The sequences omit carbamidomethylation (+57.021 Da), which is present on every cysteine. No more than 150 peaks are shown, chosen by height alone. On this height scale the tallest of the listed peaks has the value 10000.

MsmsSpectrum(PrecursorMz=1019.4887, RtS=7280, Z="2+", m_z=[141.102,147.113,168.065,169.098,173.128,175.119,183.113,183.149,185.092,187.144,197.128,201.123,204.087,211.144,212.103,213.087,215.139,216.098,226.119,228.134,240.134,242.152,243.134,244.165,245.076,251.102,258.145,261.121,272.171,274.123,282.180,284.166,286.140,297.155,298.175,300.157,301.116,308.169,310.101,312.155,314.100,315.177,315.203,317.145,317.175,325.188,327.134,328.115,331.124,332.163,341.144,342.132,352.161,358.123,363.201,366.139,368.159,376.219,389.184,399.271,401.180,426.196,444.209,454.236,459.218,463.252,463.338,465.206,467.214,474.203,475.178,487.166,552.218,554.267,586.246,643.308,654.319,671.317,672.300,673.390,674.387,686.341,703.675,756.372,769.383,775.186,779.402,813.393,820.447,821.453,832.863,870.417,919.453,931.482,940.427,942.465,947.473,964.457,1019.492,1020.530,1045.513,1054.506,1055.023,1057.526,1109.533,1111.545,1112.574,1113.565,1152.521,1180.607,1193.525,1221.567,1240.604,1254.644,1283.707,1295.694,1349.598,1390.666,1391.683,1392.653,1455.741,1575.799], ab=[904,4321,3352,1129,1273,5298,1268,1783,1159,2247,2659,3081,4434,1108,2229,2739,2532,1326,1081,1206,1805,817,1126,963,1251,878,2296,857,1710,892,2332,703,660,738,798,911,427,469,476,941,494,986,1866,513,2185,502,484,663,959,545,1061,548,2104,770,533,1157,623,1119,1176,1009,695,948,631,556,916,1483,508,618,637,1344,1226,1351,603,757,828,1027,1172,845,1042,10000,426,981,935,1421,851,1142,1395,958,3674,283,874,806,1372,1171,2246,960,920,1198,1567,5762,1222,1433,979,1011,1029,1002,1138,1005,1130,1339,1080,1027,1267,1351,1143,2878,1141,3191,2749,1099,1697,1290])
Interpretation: LTNDPDFDTAQFPLSTQK (confidence 90%)
PTMs: none | Theoretical neutral mass: 2036.9691 Da | Precursor error: -3.1 ppm | Cleavages seen: 6 of 17 | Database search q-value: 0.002 | Organism: Schistosoma mansoni | Neutral mass: 2036.963 Da | Order taken from the database: L1-T2, N3-D4, P5-F12, P13-L14, T16-Q17
Explained peaks: 147.113: y1 | 376.219: y3 | 463.252: y4 | 673.390: y6 | 215.139: b2 | 444.209: b4 | 258.145: y2-NH3 | 931.482: y8-NH3 | 197.128: b2-H2O | 312.155: b3-NH3 | 426.196: b4-H2O | 187.144: a2 | 1019.492: p++ | 298.175: PLS internal | 317.145: STQ internal | 328.115: DPD internal | 331.124: TND internal | 674.387: y6 M+1

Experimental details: Species: Schistosoma mansoni. Sample details: material: male posterior third (back end); time: adult, 45 days after mouse infection; sex: male. Proteins were digested with trypsin.